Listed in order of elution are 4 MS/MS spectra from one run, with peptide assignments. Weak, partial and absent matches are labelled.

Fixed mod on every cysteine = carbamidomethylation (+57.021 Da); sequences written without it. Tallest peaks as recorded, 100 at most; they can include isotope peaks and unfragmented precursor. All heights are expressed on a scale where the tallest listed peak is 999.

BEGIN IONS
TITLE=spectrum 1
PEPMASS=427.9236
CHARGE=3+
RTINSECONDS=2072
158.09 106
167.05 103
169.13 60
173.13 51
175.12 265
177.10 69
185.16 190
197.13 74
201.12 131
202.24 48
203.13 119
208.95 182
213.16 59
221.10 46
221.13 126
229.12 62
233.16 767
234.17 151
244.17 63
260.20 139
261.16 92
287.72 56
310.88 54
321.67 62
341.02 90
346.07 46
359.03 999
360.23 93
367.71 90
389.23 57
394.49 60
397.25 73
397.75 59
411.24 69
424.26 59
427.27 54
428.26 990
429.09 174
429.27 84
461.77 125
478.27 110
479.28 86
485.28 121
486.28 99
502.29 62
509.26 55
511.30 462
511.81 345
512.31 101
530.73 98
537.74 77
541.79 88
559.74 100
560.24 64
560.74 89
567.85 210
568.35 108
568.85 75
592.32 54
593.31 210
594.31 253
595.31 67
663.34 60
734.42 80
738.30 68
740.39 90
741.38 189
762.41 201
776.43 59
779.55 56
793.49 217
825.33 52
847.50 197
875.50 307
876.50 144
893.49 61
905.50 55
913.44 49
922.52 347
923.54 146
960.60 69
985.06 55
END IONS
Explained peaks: a2 233.16; a2 M+1 234.17; y2 260.20; b2 261.16; y6++ 397.25; y6++ M+1 397.75; y7++ 461.77; y8++ 511.30; y8++ M+1 511.81; y9++ 567.85; y9++ M+1 568.35; y9++ M+2 568.85; y6 793.49; y7-NH3 905.50; y7 922.52
Top candidate: FLVELRTYLK (probable, 85%)

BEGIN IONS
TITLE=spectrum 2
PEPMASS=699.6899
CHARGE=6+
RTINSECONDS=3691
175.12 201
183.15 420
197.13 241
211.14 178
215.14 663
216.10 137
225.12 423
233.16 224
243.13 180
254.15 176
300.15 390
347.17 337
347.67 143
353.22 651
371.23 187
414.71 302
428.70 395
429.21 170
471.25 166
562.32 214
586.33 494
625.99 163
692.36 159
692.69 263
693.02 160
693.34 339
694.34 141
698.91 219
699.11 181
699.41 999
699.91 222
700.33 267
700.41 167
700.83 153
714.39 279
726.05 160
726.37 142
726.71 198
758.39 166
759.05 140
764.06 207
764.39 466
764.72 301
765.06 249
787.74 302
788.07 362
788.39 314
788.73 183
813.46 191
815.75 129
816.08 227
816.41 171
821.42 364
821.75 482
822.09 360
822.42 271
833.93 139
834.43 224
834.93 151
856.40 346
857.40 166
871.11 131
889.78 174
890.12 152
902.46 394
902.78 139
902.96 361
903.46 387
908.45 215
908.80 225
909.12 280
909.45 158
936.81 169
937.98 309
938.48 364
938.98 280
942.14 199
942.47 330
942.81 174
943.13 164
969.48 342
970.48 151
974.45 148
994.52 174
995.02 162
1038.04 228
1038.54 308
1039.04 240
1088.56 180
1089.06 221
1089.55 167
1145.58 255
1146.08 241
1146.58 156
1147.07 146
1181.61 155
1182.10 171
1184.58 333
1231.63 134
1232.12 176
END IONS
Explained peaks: no ion series assigned
Top candidate: unidentified

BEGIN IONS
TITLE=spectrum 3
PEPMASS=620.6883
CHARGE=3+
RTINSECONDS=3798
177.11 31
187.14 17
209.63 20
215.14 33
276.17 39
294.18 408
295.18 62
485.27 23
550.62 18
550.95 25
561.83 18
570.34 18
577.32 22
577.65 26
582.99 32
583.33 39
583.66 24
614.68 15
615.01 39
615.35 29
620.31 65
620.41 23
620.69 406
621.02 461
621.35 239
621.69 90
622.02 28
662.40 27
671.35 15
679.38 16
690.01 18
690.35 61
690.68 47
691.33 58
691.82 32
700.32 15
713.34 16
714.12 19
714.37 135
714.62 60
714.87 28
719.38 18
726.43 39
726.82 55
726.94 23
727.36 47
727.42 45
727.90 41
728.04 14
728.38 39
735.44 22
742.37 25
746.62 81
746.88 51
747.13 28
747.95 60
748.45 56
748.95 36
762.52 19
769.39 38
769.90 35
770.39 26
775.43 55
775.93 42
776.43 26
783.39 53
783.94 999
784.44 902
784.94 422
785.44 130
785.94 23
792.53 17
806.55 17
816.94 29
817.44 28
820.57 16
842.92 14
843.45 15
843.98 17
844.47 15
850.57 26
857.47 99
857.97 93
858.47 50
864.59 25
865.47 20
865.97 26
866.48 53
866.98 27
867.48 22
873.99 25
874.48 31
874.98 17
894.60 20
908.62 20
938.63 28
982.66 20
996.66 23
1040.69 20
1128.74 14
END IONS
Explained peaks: y2-H2O 276.17; y2 294.18; y2 M+1 295.18; b9-NH3++ 561.83; b9++ 570.34; y14+++ 582.99; y14+++ M+1 583.33; y14+++ M+2 583.66; precursor-H2O+++ 614.68; precursor-NH3+++ 615.01; precursor-NH3+++ M+1 615.35; precursor+++ 620.69; precursor+++ M+1 621.02; precursor+++ M+2 621.35; precursor+++ M+3 621.69; b11++ 662.40; y11-NH3++ 679.38; b12++ 726.43; b13-NH3++ 775.43; b13-NH3++ M+1 775.93; b13-NH3++ M+2 776.43; b13++ 783.94; b13++ M+1 784.44; b13++ M+2 784.94; b13++ M+3 785.44; y13-NH3++ 816.94; y13-NH3++ M+1 817.44; b14++ 857.47; b14++ M+1 857.97; b14++ M+2 858.47; y14-NH3++ 865.47; y14-NH3++ M+1 865.97; y14-NH3++ M+2 866.48; y14-NH3++ M+3 866.98; y14++ 873.99; y14++ M+1 874.48; y14++ M+2 874.98
Top candidate: LPFQRLVREIAQDFK (possible, 40%)

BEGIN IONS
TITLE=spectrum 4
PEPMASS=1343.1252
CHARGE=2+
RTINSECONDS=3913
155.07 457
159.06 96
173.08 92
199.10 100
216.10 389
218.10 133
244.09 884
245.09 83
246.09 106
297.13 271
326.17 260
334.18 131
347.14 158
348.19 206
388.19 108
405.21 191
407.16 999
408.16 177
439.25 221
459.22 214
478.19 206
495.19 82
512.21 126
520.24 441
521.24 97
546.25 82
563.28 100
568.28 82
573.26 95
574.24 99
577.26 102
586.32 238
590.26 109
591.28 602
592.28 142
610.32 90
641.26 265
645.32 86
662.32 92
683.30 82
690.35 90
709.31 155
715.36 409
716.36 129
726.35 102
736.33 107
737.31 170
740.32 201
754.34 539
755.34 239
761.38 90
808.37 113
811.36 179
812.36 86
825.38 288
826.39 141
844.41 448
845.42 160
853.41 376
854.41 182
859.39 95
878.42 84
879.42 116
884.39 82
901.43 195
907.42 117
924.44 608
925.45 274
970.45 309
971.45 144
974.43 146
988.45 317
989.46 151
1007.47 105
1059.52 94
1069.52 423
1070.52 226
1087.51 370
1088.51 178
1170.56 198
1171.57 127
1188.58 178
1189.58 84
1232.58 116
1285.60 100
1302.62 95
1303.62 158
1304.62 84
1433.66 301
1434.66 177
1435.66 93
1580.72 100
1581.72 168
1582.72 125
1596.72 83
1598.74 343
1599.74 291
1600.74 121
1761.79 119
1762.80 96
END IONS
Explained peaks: no ion series assigned
Top candidate: unassigned

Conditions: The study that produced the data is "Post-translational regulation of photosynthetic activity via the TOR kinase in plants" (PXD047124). Organism(s): Nicotiana benthamiana. Sample conditions: material: leaf; treatment: vehicle (DMSO). The digest was prepared with trypsin. Spectra from Q Exactive, fragmentation method HCD.